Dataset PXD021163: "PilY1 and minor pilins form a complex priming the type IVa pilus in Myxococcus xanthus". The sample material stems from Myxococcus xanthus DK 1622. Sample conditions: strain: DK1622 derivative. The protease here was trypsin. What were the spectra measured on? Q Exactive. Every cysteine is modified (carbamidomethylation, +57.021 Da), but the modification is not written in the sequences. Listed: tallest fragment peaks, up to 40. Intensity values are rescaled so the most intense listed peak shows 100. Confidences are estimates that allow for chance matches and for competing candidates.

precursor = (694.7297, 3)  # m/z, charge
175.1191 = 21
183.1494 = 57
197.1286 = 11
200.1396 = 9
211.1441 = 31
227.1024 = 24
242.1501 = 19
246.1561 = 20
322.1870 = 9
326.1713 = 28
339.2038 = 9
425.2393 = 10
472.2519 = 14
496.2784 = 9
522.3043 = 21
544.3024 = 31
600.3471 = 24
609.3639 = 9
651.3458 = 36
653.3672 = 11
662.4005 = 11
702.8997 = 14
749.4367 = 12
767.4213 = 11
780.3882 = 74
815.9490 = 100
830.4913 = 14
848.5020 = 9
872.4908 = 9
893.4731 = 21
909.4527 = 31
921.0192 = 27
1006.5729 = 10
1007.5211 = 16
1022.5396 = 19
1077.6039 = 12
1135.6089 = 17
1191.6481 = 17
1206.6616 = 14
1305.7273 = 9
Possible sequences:
#1 GALPLPEVVALLGHDKPEAR 99%
Elemental formula: C94H156N26O27 | Monoisotopic mass: 2081.1633 Da | Error: +1.9 ppm | Explained intensity: 61% | Bond coverage: 13 of 19 | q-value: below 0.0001 | Protein match: WD domain G-beta repeat/PBS lyase HEAT-like repeat protein (MXAN_0142, Q1DFZ8) | Measured neutral mass: 2081.167 Da | Order taken from the database: G1-L3, A10-L11, G13-D15, P17-E18
Peak labels: 175.1191 (y1), 183.1494 (internal-LP-CO), 211.1441 (internal-LP), 227.1024 (internal-PE), 242.1501 (b3), 246.1561 (y2), 326.1713 (internal-PEV), 339.2038 (b4), 425.2393 (internal-PEVV), 472.2519 (y4), 496.2784 (internal-PEVVA), 600.3471 (y5), 609.3639 (internal-PEVVAL), 653.3672 (y12++), 702.8997 (y13++), 767.4213 (y14++), 815.9490 (y15++), 872.4908 (y16++), 909.4527 (y8), 921.0192 (y17++), 1022.5396 (y9), 1206.6616 (y11), 1305.7273 (y12)
Looks chimeric with: AGLIHGLSVTGANIEESLFR, charge 3, m/z 695.37; its peaks: 322.1870 (y2), 522.3043 (y4), 651.3458 (y5), 662.4005 (b7), 780.3882 (y6), 848.5020 (b9), 893.4731 (y7), 1006.5729 (b11), 1007.5211 (y8), 1077.6039 (b12), 1191.6481 (b13)